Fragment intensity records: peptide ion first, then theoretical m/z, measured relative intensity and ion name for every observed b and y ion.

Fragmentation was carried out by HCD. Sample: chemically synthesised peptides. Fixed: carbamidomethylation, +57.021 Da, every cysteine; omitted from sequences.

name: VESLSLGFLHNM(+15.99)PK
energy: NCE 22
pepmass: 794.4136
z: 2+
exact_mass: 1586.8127
peak_mz: [147.113,229.118,244.166,505.244,580.300,629.350,636.842,642.303,680.358,755.387,902.455,959.477,1072.561,1083.583,1159.593,1359.709]
relInt: [68,100,218,70,92,72,86,284,1000,245,109,826,241,122,405,100]
ion: ["y1","b2","y2","y4","y10++","b6","y11++","y5","y12++","y6","y7","y8","y9","b10","y10","y12"]

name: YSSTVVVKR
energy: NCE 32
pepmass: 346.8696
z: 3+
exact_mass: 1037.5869
peak_mz: [175.119,201.645,251.103,251.179,300.713,303.214,351.237,394.753,402.282,438.269,501.351,600.419,701.467,788.499]
relInt: [323,15,37,77,108,170,71,45,507,23,1000,504,268,41]
ion: ["y1","y3++","b2","y4++","y5++","y2","y6++","y7++","y3","y8++","y4","y5","y6","y7"]

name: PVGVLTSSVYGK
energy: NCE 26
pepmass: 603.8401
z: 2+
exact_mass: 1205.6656
peak_mz: [147.113,197.128,204.134,254.150,353.218,367.198,427.735,466.302,553.298,555.314,567.350,640.330,654.382,741.378,854.462,953.530,1003.546,1010.552,1109.620]
relInt: [73,793,165,321,570,169,9,206,66,31,46,143,15,463,642,80,25,1000,155]
ion: ["y1","b2","y2","b3","b4","y3","y8++","b5","y5","y11++","b6","y6","b7","y7","y8","y9","b10","y10","y11"]

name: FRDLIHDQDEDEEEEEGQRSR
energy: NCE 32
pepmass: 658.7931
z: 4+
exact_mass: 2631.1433
peak_mz: [175.119,262.151,302.170,304.177,366.691,391.719,419.204,431.212,449.233,495.734,513.262,532.288,560.255,570.775,603.332,624.776,635.297,645.372,663.267,682.290,692.810,732.375,738.656,746.811,757.331,776.999,782.431,804.324,821.853,868.354,886.374,897.458,925.867,950.895,994.397]
relInt: [116,61,213,43,243,363,118,220,621,211,193,223,202,322,59,433,108,1000,546,313,254,42,40,407,146,54,144,554,99,392,112,82,660,66,88]
ion: ["y1","y2","y5++","b2","y6++","b6++","b3","y7++","b7++","y8++","b8++","b4","y9++","b9++","y5","y10++","b10++","b5","y16+++","y11++","b11++","y6","y18+++","y12++","b12++","y19+++","b6","y13++","b13++","y14++","b14++","b7","y15++","b15++","y16++"]

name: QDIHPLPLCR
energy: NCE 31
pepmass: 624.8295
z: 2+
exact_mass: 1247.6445
peak_mz: [175.119,244.093,335.150,357.177,446.745,448.234,494.236,545.286,658.370,755.423,892.482]
relInt: [175,88,75,35,124,70,86,132,33,1000,93]
ion: ["y1","b2","y2","b3","y7++","y3","b4","y4","y5","y6","y7"]

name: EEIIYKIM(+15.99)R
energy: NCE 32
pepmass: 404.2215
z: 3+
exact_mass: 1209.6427
peak_mz: [175.119,218.123,259.092,282.170,322.154,363.702,372.177,420.244,435.238,476.786,541.307,563.333,726.397,839.481]
relInt: [222,7,130,428,182,1000,10,392,944,59,5,773,548,50]
ion: ["y1","y3++","b2","y4++","y2","y5++","b3","y6++","y3","y7++","y8++","y4","y5","y6"]

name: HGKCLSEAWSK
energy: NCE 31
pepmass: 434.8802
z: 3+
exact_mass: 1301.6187
peak_mz: [147.113,195.088,234.145,242.110,298.652,323.183,342.168,406.690,420.224,442.208,483.213,491.261,596.297,620.304,707.336,883.409,980.451]
relInt: [1000,65,310,132,134,64,69,77,173,125,57,267,77,254,404,79,51]
ion: ["y1","b2","y2","b4++","b5++","b3","b6++","b7++","y3","b8++","b4","y4","b5","y5","y6","b8","y8"]